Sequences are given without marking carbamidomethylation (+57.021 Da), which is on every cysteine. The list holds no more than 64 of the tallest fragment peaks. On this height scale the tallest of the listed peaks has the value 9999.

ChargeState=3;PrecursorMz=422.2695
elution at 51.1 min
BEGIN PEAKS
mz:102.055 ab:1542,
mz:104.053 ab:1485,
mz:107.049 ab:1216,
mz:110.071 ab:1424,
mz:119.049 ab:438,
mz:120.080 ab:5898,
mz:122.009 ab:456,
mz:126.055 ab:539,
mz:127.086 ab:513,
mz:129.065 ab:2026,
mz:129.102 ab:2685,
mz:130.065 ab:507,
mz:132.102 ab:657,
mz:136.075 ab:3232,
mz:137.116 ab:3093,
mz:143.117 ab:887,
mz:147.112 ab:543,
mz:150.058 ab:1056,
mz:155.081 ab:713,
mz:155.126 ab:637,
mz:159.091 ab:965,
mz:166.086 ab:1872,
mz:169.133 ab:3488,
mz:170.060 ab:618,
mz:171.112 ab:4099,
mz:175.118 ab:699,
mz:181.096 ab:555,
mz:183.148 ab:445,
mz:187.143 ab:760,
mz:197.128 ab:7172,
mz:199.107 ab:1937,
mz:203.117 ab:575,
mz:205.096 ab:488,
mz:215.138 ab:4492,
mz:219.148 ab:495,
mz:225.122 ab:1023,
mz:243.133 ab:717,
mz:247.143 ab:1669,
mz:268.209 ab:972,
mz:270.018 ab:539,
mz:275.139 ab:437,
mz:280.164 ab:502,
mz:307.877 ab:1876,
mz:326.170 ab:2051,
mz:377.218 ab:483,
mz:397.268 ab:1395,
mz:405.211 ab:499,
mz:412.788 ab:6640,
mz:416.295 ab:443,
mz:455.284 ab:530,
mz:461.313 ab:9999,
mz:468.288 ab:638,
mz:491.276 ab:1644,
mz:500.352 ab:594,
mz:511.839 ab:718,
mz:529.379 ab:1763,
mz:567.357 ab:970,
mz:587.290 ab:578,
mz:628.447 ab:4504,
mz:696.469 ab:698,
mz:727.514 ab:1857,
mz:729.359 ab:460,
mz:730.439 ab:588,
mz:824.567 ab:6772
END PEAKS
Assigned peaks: 102.06 -> a1 | 129.10 -> y1-H2O | 147.11 -> y1 | 215.14 -> a2 | 225.12 -> b2-H2O | 243.13 -> b2 | 307.88 -> y8+++ | 326.17 -> b3-H2O | 412.79 -> y7++ | 416.30 -> y3 | 461.31 -> y8++ | 511.84 -> y9++ | 529.38 -> y4 | 628.45 -> y5 | 727.51 -> y6 | 824.57 -> y7
Candidate: EITPPVVLRLK 99%
PTMs: none | Molecular formula: C59H105N15O15 | Theoretical neutral mass: 1263.7915 Da | Precursor error: -3.8 ppm | Share of listed intensity explained: 43% | Cleavages seen: 8 of 10 | Protein match: Nucleophosmin (NPM1, P06748) | Residues: 93-103

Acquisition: The sample material stems from Homo sapiens. Recorded for this sample: material: cell lysate; method: SILAC, Q Exactive; silac pair: MCF-10A vs MCF-7. Dissociation method: HCD.